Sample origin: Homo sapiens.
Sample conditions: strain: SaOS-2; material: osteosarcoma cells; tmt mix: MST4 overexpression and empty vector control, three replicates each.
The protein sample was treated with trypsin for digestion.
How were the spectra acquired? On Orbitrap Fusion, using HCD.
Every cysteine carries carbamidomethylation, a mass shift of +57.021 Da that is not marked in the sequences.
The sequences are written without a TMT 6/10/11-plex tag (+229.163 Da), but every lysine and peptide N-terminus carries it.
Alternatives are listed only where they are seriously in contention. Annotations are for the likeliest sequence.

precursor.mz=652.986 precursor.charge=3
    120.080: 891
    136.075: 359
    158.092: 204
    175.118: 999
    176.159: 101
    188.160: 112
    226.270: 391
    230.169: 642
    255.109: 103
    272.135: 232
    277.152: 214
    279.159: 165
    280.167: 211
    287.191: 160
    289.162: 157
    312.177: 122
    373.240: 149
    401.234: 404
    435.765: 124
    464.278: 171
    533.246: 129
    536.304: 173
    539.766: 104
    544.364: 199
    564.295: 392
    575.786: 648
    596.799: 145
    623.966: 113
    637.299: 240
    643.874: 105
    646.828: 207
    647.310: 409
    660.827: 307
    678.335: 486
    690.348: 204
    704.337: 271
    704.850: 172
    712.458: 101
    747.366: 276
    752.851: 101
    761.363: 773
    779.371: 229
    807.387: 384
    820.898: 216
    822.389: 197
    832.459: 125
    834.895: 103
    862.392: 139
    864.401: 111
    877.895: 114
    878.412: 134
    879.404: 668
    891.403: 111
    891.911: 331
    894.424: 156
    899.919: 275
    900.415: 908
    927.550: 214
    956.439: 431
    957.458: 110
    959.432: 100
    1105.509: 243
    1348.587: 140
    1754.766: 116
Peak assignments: 175.118 [y1 +R] | 289.162 [y2 +N] | 637.299 [y5 +SNF] | 822.389 [y7 +GQ] | 879.404 [y8 +G] | 575.786 [y10^2+ +SR[+28.0313]] | 287.191 [b1 +G] | 401.234 [b2 +N] | 564.295 [b3 +Y] | 678.335 [b4 +N] | 807.387 [b5 +E] | 894.424 [b6 +S] | 596.799 [b9^2+ +R[+28.0313]GG] | 660.827 [b10^2+ +Q] | 704.337 [b11^2+ +S] | 761.363 [b12^2+ +N] | 834.895 [b13^2+ +F] | 891.911 [b14^2+ +N] | 158.092 [y1-17] | 272.135 [y2-17] | 533.246 [y4-17] | 862.392 [y8-17] | 752.851 [b12-17^2+] | 373.240 [a2] | 536.304 [a3] | 647.310 [p-17^3+] | 120.080 [imm(F)] | 136.075 [imm(Y)] | 230.169 [cleaved tag]
Candidate: GNYNESR[+28.0313]GGQSNFNR (strong)
Modifications: dimethylation on R7; Molecular formula: C78[13C]4H126N27[15N]O28; Monoisotopic mass: 1955.9401 Da; Explained intensity: 60%; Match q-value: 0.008; Protein match: Protein virilizer homolog (VIRMA, Q69YN4); Location: 1735-1749; Organism: Homo sapiens